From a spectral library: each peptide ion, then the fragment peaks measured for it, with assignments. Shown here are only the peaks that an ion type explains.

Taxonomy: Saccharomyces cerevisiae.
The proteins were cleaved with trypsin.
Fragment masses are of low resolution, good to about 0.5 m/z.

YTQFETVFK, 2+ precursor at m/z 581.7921
  237.17 <180> <a_2+>
  375.21 <314> <b_3-H2O+ or y_3-H2O+>
  393.29 <321> <y_3+>
  394.22 <119> <y_3+ M+1>
  477.31 <125> <y_4-NH3+>
  494.34 <264> <y_4+>
  500.30 <240> <y_8++>
  572.83 <315> <precursor-H2O++>
  605.36 <99> <y_5-H2O+>
  623.38 <438> <y_5+>
  624.38 <138> <y_5+ M+1>
  770.45 <999> <y_6+>
  881.48 <179> <y_7-NH3+>
  898.51 <760> <y_7+>
  899.51 <415> <y_7+ M+1>
  999.57 <249> <y_8+>
  1000.55 <169> <y_8+ M+1>
Probability: 0.99